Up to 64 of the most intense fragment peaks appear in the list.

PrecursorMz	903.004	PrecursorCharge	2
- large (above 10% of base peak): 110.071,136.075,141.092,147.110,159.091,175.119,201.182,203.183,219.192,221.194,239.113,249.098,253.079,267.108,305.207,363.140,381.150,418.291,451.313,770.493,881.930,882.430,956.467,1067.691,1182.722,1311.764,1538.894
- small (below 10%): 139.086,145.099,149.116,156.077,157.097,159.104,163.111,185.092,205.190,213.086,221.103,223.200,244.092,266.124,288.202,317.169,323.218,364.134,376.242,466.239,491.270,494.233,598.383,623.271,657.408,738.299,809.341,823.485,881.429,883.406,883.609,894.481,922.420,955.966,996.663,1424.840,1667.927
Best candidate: HENLEDALLLQQLLR 0.99
Intensity explained: 53% | Cleavages seen: 12 of 14 | Order not shown by the fragments: Q11-L13
Assignments: y(1) = 175.119 | y(2) = 288.202 | y(5) = 657.408 | y(6) = 770.493 | y(8) = 996.663 | y(9) = 1067.691 | y(10) = 1182.722 | y(11) = 1311.764 | y(12) = 1424.840 | y(13) = 1538.894 | y(14) = 1667.927 | b(2) = 267.108 | b(3) = 381.150 | b(4) = 494.233 | b(5) = 623.271 | b(6) = 738.299 | b(7) = 809.341 | b(8) = 922.420 | b(2)-H2O = 249.098 | b(3)-H2O = 363.140 | a(2) = 239.113 | a(4) = 466.239 | precursor-NH3++ = 894.481 | int EN = 244.092 | imm(H) = 110.071

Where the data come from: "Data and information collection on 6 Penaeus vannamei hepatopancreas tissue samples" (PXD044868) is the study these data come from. The analysed material came from Penaeus vannamei. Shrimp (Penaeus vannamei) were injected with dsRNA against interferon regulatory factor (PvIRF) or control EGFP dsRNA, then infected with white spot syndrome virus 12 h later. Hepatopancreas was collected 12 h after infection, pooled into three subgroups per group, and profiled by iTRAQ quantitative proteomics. Recorded for this sample: material: hepatopancreas; treatment: white spot syndrome virus infection; time: 12 h post infection. For digestion, trypsin was used. Which instrument? Q Exactive HF.